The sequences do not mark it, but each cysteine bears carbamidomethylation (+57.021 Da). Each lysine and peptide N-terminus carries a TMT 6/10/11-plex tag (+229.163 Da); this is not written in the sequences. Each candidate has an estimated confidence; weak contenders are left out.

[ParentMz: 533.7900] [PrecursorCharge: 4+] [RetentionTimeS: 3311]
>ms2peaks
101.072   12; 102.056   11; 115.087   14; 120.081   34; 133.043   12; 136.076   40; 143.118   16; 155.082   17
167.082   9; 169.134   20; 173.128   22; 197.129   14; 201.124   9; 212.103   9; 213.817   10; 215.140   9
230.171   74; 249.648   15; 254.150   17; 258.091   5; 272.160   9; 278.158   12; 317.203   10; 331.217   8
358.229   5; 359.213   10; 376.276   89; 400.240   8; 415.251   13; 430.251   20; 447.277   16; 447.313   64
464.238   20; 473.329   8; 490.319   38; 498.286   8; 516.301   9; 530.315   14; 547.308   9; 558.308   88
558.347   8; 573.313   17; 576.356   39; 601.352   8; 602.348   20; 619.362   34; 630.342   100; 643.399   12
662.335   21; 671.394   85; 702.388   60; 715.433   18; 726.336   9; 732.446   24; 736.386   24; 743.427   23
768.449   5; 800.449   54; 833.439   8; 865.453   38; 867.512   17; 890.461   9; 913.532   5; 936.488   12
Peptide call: GAGTGGLGLTVEGPCEAK (high)
PTMs: only the fixed ones
Error: -1.9 ppm
Explained intensity: 42%
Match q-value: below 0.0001
Measured neutral mass: 2131.131 Da
Residues the ladder does not order: G1-A2, T10-E12
Fragment ions:
* 102.056 = imm(E)
* 133.043 = imm(C(cam))
* 230.171 = whole tag
* 254.150 = int GLT-H2O
* 272.160 = int GLT
* 358.229 = b(2)
* 376.276 = y(1)
* 415.251 = b(3)
* 447.313 = y(2)
* 498.286 = b(4)-H2O
* 516.301 = b(4)
* 558.347 = y(3)-H2O
* 576.356 = y(3)
* 602.348 = a(6)
* 630.342 = b(6)
* 715.433 = a(7)
* 736.386 = y(4)
* 743.427 = b(7)
* 800.449 = b(8)
* 833.439 = y(5)
* 890.461 = y(6)
* 913.532 = b(9)

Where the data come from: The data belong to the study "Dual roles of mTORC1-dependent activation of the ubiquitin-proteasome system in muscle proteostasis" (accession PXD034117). Sample from Mus musculus. Conditions of this sample: material: skeletal muscle. Proteolysis was carried out with trypsin. Mass spectrometer used: Q Exactive HF.